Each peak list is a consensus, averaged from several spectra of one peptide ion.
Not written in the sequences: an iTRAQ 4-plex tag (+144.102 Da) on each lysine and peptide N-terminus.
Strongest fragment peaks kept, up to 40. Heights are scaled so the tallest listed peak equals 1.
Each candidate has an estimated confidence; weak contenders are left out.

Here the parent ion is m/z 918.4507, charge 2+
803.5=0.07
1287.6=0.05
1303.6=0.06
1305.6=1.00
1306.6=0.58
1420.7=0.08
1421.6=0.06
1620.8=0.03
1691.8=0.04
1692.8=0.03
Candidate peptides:
* AAEDPEFETFYTK [90%]
Modifications: only the fixed ones | Intensity explained: 93% | Species: Arabidopsis thaliana
Explained peaks: 803.5 is y5, 1287.6 is y9-H2O, 1305.6 is y9, 1306.6 is y9 iso1, 1420.7 is y10, 1421.6 is y10 iso1, 1620.8 is y12

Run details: The sample material stems from Arabidopsis thaliana. The method of fragmentation was CID. Low-resolution MS/MS; allow 0.5 m/z on fragment masses.